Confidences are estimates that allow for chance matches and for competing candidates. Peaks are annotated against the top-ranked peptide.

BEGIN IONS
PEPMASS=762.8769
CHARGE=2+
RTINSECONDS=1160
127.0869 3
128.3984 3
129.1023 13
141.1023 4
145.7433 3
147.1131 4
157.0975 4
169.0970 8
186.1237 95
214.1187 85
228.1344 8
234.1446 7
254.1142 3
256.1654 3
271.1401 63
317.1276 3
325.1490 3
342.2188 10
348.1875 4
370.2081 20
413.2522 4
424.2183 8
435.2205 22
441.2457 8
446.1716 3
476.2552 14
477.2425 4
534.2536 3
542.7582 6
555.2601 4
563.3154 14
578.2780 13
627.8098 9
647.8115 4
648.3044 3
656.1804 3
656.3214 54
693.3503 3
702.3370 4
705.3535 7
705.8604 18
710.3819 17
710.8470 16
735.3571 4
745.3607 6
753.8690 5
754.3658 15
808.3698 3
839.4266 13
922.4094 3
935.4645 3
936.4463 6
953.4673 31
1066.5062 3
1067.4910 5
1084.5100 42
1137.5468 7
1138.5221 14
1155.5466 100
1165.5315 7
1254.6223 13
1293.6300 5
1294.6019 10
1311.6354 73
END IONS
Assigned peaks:
m/z 147.1131: y(1) +K
m/z 234.1446: y(2) +S
m/z 348.1875: y(3) +N
m/z 435.2205: y(4) +S
m/z 563.3154: y(5) +K
m/z 710.3819: y(6) +F
m/z 839.4266: y(7) +E
m/z 953.4673: y(8) +N
m/z 477.2425: y(8)^2
m/z 1084.5100: y(9) +M
m/z 542.7582: y(9)^2
m/z 1155.5466: y(10) +A
m/z 578.2780: y(10)^2
m/z 1254.6223: y(11) +V
m/z 627.8098: y(11)^2
m/z 1311.6354: y(12) +G
m/z 656.3214: y(12)^2
m/z 705.8604: y(13)^2 +V
m/z 214.1187: b(2) +NV
m/z 271.1401: b(3) +G
m/z 370.2081: b(4) +V
m/z 441.2457: b(5) +A
m/z 129.1023: y(1)-H2O
m/z 693.3503: y(6)-NH3
m/z 935.4645: y(8)-H2O
m/z 936.4463: y(8)-NH3
m/z 1066.5062: y(9)-H2O
m/z 1067.4910: y(9)-NH3
m/z 1138.5221: y(10)-NH3
m/z 1293.6300: y(12)-H2O
m/z 1294.6019: y(12)-NH3
m/z 647.8115: y(12)-NH3^2
m/z 254.1142: b(3)-NH3
m/z 424.2183: b(5)-NH3
m/z 555.2601: b(6)-NH3
m/z 186.1237: a(2)
m/z 413.2522: a(5)
m/z 753.8690: precursor-H2O^2
m/z 754.3658: precursor-NH3^2
m/z 157.0975: internal-VG
m/z 228.1344: internal-GVA
m/z 256.1654: internal-VGV
m/z 317.1276: internal-AMN
m/z 446.1716: internal-AMNE
Interpretation: NVGVAMNEFKSNSK
Confidence: 99%
Modifications: none | Molecular formula: C64H105N19O22S | Calculated monoisotopic mass: 1523.7402 Da | Error: -0.6 ppm | Backbone bonds with an ion: 13 of 13 | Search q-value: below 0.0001 | Source protein: Prepilin-type N-terminal cleavage/methylation domain-containing protein (Amuc_0394, B2UNC1) | Precursor neutral mass: 1523.739 Da

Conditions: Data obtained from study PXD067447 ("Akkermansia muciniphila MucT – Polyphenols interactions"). This sample is of Akkermansia muciniphila ATCC BAA-835 origin. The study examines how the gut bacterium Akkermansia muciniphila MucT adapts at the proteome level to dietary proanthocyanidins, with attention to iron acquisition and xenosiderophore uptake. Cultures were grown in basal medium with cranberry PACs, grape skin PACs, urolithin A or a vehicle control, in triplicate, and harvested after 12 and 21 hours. Recorded for this sample: strain: MucT (ATCC BAA-835); material: cells; medium: basal medium; treatment: vehicle control; time: 12 h. The sample was digested using trypsin. Peptides were fragmented with HCD and the spectra were recorded on Orbitrap Exploris 480.